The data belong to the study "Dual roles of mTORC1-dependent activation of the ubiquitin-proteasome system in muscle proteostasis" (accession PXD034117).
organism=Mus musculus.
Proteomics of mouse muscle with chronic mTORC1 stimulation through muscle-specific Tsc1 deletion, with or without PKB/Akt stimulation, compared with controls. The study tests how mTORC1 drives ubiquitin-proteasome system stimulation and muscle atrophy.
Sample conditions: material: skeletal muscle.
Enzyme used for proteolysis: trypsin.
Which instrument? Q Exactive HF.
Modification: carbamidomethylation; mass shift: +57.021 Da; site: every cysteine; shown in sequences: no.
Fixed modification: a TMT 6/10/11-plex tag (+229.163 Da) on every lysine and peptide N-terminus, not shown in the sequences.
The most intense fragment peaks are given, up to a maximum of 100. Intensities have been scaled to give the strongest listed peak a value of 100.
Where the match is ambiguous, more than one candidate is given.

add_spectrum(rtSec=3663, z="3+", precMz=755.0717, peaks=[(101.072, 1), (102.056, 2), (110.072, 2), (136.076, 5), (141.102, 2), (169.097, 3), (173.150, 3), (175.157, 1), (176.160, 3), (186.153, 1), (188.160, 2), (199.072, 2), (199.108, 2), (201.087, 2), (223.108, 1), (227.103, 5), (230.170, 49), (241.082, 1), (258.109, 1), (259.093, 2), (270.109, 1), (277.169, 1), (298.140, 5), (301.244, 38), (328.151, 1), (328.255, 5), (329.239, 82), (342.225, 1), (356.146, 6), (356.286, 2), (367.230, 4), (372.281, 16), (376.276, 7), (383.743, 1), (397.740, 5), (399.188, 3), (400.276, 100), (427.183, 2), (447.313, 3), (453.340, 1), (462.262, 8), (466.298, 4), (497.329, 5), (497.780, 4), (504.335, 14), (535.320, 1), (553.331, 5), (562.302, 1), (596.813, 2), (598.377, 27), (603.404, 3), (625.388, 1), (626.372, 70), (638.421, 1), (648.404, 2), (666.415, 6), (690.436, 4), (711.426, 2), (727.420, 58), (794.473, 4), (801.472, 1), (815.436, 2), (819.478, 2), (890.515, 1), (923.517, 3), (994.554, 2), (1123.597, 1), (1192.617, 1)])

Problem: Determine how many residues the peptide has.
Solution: Residues: 17.

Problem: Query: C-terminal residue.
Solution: K, that is, lysine.

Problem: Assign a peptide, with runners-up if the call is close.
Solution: HVSIQEAESYAESVGAK (99%)

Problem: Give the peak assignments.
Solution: 101.072 is immonium Q, 102.056 is immonium E, 110.072 is immonium H, 136.076 is immonium Y, 230.170 is whole tag, 277.169 is b3++, 367.230 is b1, 376.276 is y1, 397.740 is b5++, 447.313 is y2, 462.262 is b6++, 466.298 is b2, 497.780 is b7++, 504.335 is y3, 535.320 is b3-H2O, 553.331 is b3, 562.302 is b8++, 596.813 is b9-H2O++, 603.404 is y4, 638.421 is a4, 648.404 is b4-H2O, 666.415 is b4, 690.436 is y5, 794.473 is b5, 801.472 is y6-H2O, 819.478 is y6, 890.515 is y7, 923.517 is b6, 994.554 is b7, 1123.597 is b8, 1192.617 is b9-H2O

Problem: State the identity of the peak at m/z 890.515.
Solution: The peak at m/z 890.515 is assigned to y7, which represents the last 7 residues (AESVGAK), charge 1+.